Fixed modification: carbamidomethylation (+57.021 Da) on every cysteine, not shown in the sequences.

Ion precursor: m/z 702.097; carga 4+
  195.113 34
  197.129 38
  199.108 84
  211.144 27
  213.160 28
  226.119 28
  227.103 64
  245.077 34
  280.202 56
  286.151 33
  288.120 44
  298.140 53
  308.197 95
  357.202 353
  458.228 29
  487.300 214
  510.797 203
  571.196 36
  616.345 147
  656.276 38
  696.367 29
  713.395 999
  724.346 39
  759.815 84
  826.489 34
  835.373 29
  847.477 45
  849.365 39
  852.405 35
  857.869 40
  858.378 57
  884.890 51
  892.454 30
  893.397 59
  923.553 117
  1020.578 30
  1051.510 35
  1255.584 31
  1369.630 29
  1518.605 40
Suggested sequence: TADENGFQAQGDHFPVAPPIPEAIQR 0.90
Intensity explained: 82% | Bond coverage: 7 of 25 | Source protein: Endocuticle structural glycoprotein Abd-1 (Abd-1, A0A222NTA5) | Protein positions: 148-173 | Order taken from the database: T1-D3, E4-F14, P15-V16, P18-I20, A23-R26
Assigned peaks:
  195.113 34 = internal PP
  197.129 38 = internal PV
  199.108 84 = internal PE-CO
  211.144 27 = internal PI
  213.160 28 = unknown
  226.119 28 = unknown
  227.103 64 = internal PE
  245.077 34 = internal DE
  280.202 56 = unknown
  286.151 33 = y2-NH3
  288.120 44 = b3
  298.140 53 = internal PEA
  308.197 95 = internal PPI
  357.202 353 = y6++
  458.228 29 = unknown
  487.300 214 = y4
  510.797 203 = y9++
  571.196 36 = b6-NH3
  616.345 147 = y5
  656.276 38 = unknown
  696.367 29 = y6-NH3
  713.395 999 = y6
  724.346 39 = unknown
  759.815 84 = b14++
  826.489 34 = unknown
  835.373 29 = unknown
  847.477 45 = unknown
  849.365 39 = b16-NH3++
  852.405 35 = unknown
  857.869 40 = b16++
  858.378 57 = b16++ M+1
  884.890 51 = b17-NH3++
  892.454 30 = unknown
  893.397 59 = b17++
  923.553 117 = unknown
  1020.578 30 = y9
  1051.510 35 = unknown
  1255.584 31 = unknown
  1369.630 29 = unknown
  1518.605 40 = unknown

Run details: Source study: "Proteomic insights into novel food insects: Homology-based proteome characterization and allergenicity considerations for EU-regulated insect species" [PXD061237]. Sample conditions: material: dried whole insect powder. The enzyme used for digestion was trypsin. The mass spectrometer used for acquisition was Q Exactive HF.